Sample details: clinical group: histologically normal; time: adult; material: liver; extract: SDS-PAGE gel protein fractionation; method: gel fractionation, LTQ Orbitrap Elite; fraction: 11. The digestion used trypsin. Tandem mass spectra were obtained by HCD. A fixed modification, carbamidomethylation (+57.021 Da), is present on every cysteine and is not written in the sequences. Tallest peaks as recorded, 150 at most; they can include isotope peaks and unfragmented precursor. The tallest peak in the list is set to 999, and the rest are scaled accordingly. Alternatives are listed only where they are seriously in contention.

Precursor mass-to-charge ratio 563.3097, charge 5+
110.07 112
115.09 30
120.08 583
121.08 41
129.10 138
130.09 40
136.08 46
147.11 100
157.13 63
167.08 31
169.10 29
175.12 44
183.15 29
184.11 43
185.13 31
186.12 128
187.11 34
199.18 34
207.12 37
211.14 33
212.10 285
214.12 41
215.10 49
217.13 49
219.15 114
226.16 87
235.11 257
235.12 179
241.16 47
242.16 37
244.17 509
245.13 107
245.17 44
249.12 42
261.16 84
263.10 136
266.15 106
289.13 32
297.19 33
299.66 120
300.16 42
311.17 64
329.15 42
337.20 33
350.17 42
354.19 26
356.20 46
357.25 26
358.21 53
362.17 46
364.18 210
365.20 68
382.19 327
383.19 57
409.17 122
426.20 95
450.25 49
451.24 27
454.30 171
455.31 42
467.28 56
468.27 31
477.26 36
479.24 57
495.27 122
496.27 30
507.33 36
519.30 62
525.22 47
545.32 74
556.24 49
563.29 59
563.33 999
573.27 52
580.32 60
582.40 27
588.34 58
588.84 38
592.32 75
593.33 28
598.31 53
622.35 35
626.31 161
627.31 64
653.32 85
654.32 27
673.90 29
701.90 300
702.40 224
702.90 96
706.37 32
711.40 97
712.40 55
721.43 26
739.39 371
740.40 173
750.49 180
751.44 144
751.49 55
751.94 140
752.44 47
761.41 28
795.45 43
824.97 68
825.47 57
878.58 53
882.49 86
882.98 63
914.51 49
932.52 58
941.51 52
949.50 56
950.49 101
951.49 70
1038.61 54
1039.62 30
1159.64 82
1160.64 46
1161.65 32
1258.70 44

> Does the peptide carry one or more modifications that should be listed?
No modifications to list.

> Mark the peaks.
147.11 y1, 244.17 y2, 357.25 y3, 454.30 y4, 582.40 y5, 750.49 y7, 878.58 y8, 1038.61 y9, 588.34 y10(2+), 701.90 y13(2+), 468.27 y13(3+), 751.44 y14(2+), 824.97 y15(2+), 882.49 y16(2+), 245.13 b2, 382.19 b3, 479.24 b4, 626.31 b5, 739.39 b6, 950.49 b8, 129.10 y1-H2O, 130.09 y1-NH3, 226.16 y2-H2O, 364.18 b3-H2O, 217.13 a2, 354.19 a3, 451.24 a4, 598.31 a5, 711.40 a6, 169.10 internal PA, 183.15 internal LP-CO, 184.11 internal PN-CO, 186.12 internal NV-CO, 187.11 internal VD-CO, 207.12 internal PH-CO, 211.14 internal LP, 212.10 internal PN, 214.12 internal NV, 215.10 internal VD, 235.11 internal DF-CO, 235.12 internal PH, 261.16 internal FL, 263.10 internal DF, 289.13 internal CK, 297.19 internal KPA, 311.17 internal PNV, 329.15 internal NVD, 358.21 internal PFL, 362.17 internal VDF, 365.20 internal GGLH, 426.20 internal PNVD, 495.27 internal HPFL, 507.33 internal PAKPL, 573.27 internal PNVDF, 592.32 internal PHPFL, 110.07 imm H, 120.08 imm F, 121.08 imm F iso1, 245.17 y2 iso1, 383.19 b3 iso1, 455.31 y4 iso1, 496.27 internal HPFL iso1, 588.84 y10(2+) iso1, 593.33 internal PHPFL iso1, 627.31 b5 iso1, 702.40 y13(2+) iso1, 702.90 y13(2+) iso2, 712.40 a6 iso1, 740.40 b6 iso1, 751.49 y7 iso1, 751.94 y14(2+) iso1, 752.44 y14(2+) iso2, 825.47 y15(2+) iso1, 882.98 y16(2+) iso1, 951.49 b8 iso1, 1039.62 y9 iso1

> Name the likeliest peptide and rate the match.
FPHPFLPNVDFVGGLHCKPAKPLPK 0.99